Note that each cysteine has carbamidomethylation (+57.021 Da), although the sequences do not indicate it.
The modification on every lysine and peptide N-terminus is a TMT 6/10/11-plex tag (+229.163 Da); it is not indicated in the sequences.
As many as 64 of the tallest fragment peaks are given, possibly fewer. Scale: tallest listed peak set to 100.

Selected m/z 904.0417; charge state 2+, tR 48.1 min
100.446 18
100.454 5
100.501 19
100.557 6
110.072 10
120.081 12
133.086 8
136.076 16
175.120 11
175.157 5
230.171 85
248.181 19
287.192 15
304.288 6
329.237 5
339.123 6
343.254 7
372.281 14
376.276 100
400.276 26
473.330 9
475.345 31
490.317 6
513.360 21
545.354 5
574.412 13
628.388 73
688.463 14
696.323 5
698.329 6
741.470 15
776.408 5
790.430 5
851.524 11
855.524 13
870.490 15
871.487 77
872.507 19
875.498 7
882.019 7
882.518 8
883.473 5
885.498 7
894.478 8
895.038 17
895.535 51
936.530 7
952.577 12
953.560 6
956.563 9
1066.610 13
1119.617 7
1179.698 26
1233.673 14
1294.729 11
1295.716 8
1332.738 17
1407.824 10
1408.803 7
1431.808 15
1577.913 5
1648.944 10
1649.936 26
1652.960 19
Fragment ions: y1 +K = 376.276, y2 +V = 475.345, y3 +V = 574.412, y4 +N = 688.463, y5 +Y = 851.524, y6 +T = 952.577, y7 +N = 1066.610, y8 +L = 1179.698, y9 +D = 1294.729, y10 +L = 1407.824, b1 +G = 287.192, b2 +I = 400.276, b3 +L = 513.360, b4 +D = 628.388, b5 +L = 741.470, b6 +N = 855.524, b7 +T = 956.563, b8 +Y = 1119.617, b9 +N = 1233.673, b10 +V = 1332.738, b11 +V = 1431.808, a2 = 372.281, precursor-H2O++ = 895.038, precursor-NH3++ = 895.535, immonium Y = 136.076, intact tag = 230.171
Top candidate: GILDLNTYNVVK - secure, 99%
Modifications: only the fixed ones
Calculated mass: 1806.0657 Da
Mass error: +1.8 ppm
Intensity explained: 61%
Bond coverage: 11 of 11
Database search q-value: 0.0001
From protein: 1-phosphatidylinositol 4,5-bisphosphate phosphodiesterase gamma-2 (Plcg2, P24135)
Taxon: Rattus norvegicus
Observed mass: 1806.069 Da
Order not shown by the fragments: none

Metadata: The material is from Rattus norvegicus. The sample was digested using trypsin. For these measurements the instrument was Q Exactive HF and fragmentation was done by HCD.